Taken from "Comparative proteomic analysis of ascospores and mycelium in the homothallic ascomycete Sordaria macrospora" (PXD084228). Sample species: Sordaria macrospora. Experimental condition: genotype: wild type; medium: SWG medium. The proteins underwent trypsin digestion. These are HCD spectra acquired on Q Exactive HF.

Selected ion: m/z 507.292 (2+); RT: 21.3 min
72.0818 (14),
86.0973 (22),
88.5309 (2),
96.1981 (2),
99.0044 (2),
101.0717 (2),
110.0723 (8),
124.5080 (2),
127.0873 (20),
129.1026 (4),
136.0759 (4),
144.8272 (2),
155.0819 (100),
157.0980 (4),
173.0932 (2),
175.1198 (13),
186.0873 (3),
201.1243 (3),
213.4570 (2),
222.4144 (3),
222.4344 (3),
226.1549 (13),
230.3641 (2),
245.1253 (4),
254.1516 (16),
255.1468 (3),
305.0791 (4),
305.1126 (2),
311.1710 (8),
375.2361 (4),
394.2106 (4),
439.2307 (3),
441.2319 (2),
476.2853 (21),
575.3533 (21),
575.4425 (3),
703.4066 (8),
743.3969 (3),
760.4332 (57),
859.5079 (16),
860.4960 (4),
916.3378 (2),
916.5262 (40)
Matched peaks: y1 175.1198 | y3 375.2361 | y4 476.2853 | y5 575.3533 | y6 703.4066 | y7 760.4332 | y8 859.5079 | y9 916.5262 | b2 155.0819 | b3 254.1516 | b4 311.1710 | b5 439.2307 | y2-NH3 245.1253 | a2 127.0873 | a3 226.1549 | int GV-CO 129.1026 | int GV 157.0980 | int GQ 186.0873 | int VT 201.1243 | Imm-V 72.0818 | Imm-L/I 86.0973 | Imm-Q 101.0717
Candidate: PGVGQVTLSR (prob. 0.90)
Monoisotopic mass: 1012.5665 Da | Bond coverage: 8 of 9 | Neutral mass: 1012.569 Da | Residues the ladder does not order: L8-S9